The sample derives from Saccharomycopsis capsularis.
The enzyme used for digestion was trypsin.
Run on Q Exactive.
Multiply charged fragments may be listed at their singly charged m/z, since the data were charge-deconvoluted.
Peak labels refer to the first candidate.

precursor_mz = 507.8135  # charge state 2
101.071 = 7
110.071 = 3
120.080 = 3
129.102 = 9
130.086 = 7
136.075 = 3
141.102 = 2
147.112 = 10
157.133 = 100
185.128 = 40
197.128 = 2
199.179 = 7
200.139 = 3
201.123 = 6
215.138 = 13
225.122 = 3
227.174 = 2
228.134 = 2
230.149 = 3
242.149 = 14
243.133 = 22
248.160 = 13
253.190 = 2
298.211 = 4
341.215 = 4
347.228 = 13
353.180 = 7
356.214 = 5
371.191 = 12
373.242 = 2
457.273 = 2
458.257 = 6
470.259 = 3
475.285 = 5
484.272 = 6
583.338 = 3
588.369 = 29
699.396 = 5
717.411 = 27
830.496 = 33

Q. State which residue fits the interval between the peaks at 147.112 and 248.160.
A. Gap: 101.048 | Match: threonine (T) | Residue mass: 101.048

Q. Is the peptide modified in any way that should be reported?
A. None.

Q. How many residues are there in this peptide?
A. It has 9 residues.

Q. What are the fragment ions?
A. y1 +K at 147.112, y2 +T at 248.160, y3 +V at 347.228, y4 +Q at 475.285, y5 +L at 588.369, y6 +E at 717.411, y7 +L at 830.496, b2 +AL at 185.128, b3 +L at 298.211, y1-18 at 129.102, y1-17 at 130.086, y2-18 at 230.149, y4-18 at 457.273, y4-17 at 458.257, y6-18 at 699.396, a2 at 157.133, internal LL-28 at 199.179, internal QV-28 at 200.139, internal VT at 201.123, internal LE-28 at 215.138, internal LE-18 at 225.122, internal LL at 227.174, internal QV at 228.134, internal LQ at 242.149, internal LE at 243.133, internal LQV at 341.215, internal ELQ-18 at 353.180, internal LLE at 356.214, internal ELQ at 371.191, internal ELQV at 470.259, internal LELQ at 484.272, imm Q at 101.071

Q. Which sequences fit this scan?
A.
1) ALLELQVTK (almost certain)

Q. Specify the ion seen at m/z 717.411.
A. m/z 717.411 corresponds to y6, i.e. the last 6 residues (ELQVTK), charge 1+.

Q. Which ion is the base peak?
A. The peak at m/z 157.133 is a2: the first 2 residues (AL), charge 1+, minus CO.

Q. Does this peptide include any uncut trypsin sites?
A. The peptide contains none.

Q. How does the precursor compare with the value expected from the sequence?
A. The theoretical m/z is 507.8133, which gives an error of +0.3 ppm.